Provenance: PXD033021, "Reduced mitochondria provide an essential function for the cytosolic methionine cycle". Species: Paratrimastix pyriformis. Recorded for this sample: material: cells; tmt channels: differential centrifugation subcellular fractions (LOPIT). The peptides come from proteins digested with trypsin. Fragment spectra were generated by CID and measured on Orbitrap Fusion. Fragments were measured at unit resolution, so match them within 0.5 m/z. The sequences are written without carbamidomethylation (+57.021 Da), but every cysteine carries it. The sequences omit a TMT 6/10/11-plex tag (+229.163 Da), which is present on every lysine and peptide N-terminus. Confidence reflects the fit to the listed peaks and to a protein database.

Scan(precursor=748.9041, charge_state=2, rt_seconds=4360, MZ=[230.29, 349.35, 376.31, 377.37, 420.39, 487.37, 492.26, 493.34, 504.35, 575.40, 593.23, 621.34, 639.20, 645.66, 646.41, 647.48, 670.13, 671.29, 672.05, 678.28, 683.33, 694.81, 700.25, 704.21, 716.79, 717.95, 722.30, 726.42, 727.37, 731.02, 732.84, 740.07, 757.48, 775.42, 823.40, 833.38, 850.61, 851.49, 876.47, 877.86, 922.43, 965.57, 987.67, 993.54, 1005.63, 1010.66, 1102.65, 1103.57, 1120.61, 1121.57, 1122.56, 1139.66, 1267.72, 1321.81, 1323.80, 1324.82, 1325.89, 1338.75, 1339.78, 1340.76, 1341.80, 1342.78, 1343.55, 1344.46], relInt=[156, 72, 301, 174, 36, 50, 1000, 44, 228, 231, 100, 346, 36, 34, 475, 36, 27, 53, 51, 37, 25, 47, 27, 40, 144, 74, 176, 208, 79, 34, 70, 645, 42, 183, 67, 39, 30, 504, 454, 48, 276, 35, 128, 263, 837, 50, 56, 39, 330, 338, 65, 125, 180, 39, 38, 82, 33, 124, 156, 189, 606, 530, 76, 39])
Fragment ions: y1 at 376.31 | y2 at 504.35 | y3 at 575.40 | y4 at 646.41 | y5 at 775.42 | y6 at 876.47 | y7 at 1005.63 | y8 at 1120.61 | b2 at 492.26 | b3 at 621.34 | b4 at 722.30 | b5 at 851.49 | b6 at 922.43 | b7 at 993.54 | b8 at 1121.57 | y2-NH3 at 487.37 | y5-H2O at 757.48 | y8-H2O at 1102.65 | b5-H2O at 833.38 | a1 at 349.35 | a3 at 593.23 | a5 at 823.40 | a7 at 965.57 | prec-H2O++ at 740.07 | b2 isotope at 493.34 | y4 isotope at 647.48 | b8 isotope at 1122.56
Candidate peptides:
* FDETEAAQK (prob. 0.99)
Chemical formula: C60[13C]8H107N13[15N]2O22 | Cleavages seen: 8 of 8 | Protein: RNA helicase (PAPYR_739, A0ABQ8UYT1) | Species: Paratrimastix pyriformis | Neutral mass: 1495.794 Da | Residues whose order the peaks leave open: none